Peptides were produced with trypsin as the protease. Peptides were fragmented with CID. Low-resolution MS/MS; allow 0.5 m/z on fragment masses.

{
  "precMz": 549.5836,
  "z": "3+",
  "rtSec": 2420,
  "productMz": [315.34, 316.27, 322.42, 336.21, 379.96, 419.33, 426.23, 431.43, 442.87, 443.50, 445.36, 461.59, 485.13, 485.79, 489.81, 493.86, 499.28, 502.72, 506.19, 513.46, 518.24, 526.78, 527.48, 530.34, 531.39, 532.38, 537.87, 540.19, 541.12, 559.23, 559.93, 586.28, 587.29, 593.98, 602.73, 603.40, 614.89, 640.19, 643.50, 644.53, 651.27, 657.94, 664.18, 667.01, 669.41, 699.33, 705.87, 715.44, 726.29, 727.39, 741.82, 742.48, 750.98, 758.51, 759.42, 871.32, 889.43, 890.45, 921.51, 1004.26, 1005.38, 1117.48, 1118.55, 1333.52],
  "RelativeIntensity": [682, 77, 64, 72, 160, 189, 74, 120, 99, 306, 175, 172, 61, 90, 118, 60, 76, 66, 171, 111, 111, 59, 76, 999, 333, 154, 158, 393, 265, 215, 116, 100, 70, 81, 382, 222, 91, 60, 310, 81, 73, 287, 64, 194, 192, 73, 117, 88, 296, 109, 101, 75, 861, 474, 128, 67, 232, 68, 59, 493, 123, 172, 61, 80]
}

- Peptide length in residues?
  It contains 15 residues.

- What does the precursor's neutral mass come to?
  The expression (m/z − 1.00728) × 3 evaluates to 1645.729 Da.

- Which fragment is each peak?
  - 315.34: y3
- 443.50: y4
- 530.34: y5
- 643.50: y6
- 322.42: y6²⁺
- 758.51: y7
- 379.96: y7²⁺
- 921.51: y8
- 461.59: y8²⁺
- 489.81: y9²⁺
- 614.89: y11²⁺
- 419.33: b4
- 506.19: b5
- 669.41: b6
- 726.29: b7
- 889.43: b8
- 445.36: b8²⁺
- 1004.26: b9
- 502.72: b9²⁺
- 1117.48: b10
- 559.23: b10²⁺
- 602.73: b11²⁺
- 667.01: b12²⁺
- 750.98: b14²⁺
- 426.23: y4-NH3
- 513.46: y5-NH3
- 651.27: b6-H2O
- 493.86: b9-H2O²⁺
- 593.98: b11-H2O²⁺
- 657.94: b12-H2O²⁺
- 531.39: y5 M+1
- 644.53: y6 M+1
- 727.39: b7 M+1
- 759.42: y7 M+1
- 890.45: b8 M+1
- 1005.38: b9 M+1
- 1118.55: b10 M+1

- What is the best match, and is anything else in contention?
  AM[Oxidation]AESYGYDISQPAK
P(correct): 0.99

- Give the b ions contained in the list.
  b4, b5, b6, b7, b8, b9, b10, b11, b12 and b14.

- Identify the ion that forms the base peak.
  Identity of m/z 530.34: y5 - the last 5 residues (SQPAK), charge 1+.

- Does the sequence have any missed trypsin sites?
  The peptide contains none.

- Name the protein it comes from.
  Formate acetyltransferase (SAMN02745229_02783, A0A1M5ZWD1, Butyrivibrio fibrisolvens), residues 238 to 252.